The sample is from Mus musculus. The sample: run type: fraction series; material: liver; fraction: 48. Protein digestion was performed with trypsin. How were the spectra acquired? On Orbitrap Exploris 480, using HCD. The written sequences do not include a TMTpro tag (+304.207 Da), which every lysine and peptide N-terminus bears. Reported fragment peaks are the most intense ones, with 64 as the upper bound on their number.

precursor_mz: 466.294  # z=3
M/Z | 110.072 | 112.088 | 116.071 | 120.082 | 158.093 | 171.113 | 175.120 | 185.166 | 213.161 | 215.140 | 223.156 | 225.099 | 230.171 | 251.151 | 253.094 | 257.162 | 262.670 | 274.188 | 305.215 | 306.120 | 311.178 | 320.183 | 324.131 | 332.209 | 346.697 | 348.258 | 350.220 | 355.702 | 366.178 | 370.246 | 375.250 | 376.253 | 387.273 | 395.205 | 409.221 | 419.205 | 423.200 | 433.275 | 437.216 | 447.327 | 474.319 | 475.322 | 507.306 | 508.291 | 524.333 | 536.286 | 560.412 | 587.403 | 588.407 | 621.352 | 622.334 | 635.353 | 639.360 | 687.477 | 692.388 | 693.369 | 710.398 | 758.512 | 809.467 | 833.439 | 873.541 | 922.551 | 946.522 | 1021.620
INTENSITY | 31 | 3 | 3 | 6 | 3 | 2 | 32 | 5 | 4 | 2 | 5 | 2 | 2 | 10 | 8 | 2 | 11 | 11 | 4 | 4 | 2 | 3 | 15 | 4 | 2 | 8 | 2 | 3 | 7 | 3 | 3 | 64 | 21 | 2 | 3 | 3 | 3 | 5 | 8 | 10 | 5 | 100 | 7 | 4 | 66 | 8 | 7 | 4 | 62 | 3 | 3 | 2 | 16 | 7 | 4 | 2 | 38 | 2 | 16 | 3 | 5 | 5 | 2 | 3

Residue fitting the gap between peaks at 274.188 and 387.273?
Here the gap is 113.085, a match for leucine or isoleucine (L/I) with its residue mass of 113.084.

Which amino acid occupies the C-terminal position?
Arginine [R].

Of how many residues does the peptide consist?
Peptide length = 10 residues.

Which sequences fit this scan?
AVLVADHLVR
ID confidence: very high, 99%

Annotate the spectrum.
110.072: imm. H | 112.088: imm. R-NH3 | 158.093: y1-NH3 | 171.113: internal-VA | 175.120: y1 | 185.166: internal-VL-CO | 213.161: internal-VL | 223.156: internal-HL-CO | 225.099: internal-DH-CO | 251.151: internal-HL | 253.094: internal-DH | 257.162: y2-NH3 | 262.670: y4++ | 274.188: y2 | 305.215: intact tag | 311.178: y5-H2O++ | 320.183: y5++ | 324.131: internal-ADH | 346.697: y6-H2O++ | 348.258: a1 | 350.220: internal-HLV | 355.702: y6++ | 366.178: internal-DHL | 370.246: y3-NH3 | 376.253: b1 | 387.273: y3 | 423.200: internal-VADH | 437.216: internal-ADHL | 447.327: a2 | 475.322: b2 | 507.306: y4-NH3 | 524.333: y4 | 560.412: a3 | 588.407: b3 | 621.352: y5-H2O | 622.334: y5-NH3 | 639.360: y5 | 687.477: b4 | 692.388: y6-H2O | 693.369: y6-NH3 | 710.398: y6 | 758.512: b5 | 809.467: y7 | 873.541: b6 | 922.551: y8 | 1021.620: y9

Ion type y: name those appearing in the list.
y1, y2, y3, y4, y5, y6, y7, y8 and y9.

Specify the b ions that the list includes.
b1, b2, b3, b4, b5 and b6.

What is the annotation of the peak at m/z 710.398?
m/z 710.398 is due to y6, that is, the last 6 residues (ADHLVR), charge 1+.